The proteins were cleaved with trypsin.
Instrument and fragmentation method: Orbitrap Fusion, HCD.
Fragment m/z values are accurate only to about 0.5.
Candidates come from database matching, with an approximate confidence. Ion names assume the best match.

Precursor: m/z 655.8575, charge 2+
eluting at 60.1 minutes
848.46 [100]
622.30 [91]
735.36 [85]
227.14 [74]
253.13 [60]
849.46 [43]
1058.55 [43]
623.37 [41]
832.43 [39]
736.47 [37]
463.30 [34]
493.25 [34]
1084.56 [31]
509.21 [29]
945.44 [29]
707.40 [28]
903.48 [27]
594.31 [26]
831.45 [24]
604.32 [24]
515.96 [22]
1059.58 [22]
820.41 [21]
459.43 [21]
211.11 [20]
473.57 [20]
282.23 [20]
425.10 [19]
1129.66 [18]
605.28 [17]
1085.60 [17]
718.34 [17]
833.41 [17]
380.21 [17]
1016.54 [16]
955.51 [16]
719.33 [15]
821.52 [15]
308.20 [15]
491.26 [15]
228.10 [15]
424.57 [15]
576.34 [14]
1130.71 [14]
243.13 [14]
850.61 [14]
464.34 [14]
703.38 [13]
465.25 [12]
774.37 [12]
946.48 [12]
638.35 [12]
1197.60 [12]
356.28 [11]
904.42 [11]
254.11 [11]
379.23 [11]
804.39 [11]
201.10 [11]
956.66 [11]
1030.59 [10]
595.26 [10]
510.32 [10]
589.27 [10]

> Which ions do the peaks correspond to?
y(2) +AY (253.13), y(4) +PL (463.30), y(5) +L (576.34), y(9) (955.51), y(10) +E (1084.56), y(11) +L (1197.60), b(2) +IL (227.14), b(3) +E (356.28), b(7) (735.36), b(8) +L (848.46), b(9) +P (945.44), b(10) +L (1058.55), b(11) +A (1129.66), b(7)-NH3 (718.34), b(8)-NH3 (831.45), a(7) (707.40), a(8) (820.41), a(10) (1030.59), y(4) isotope (464.34), b(7) isotope (736.47), b(8) isotope (849.46), b(9) isotope (946.48), y(9) isotope (956.66), b(10) isotope (1059.58), y(10) isotope (1085.60), b(11) isotope (1130.71)

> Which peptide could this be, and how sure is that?
1. ILENAGHLPLAY (firm)

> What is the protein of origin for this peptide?
Coatomer subunit alpha-1 (At1g62020, Q94A40), residues 750 to 761; it is shared, with other genes numbering 5.

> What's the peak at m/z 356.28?
m/z 356.28 = b(3); the first 3 residues (ILE), charge 1+.

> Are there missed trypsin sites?
No.

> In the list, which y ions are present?
y2, y4, y5, y9, y10 and y11.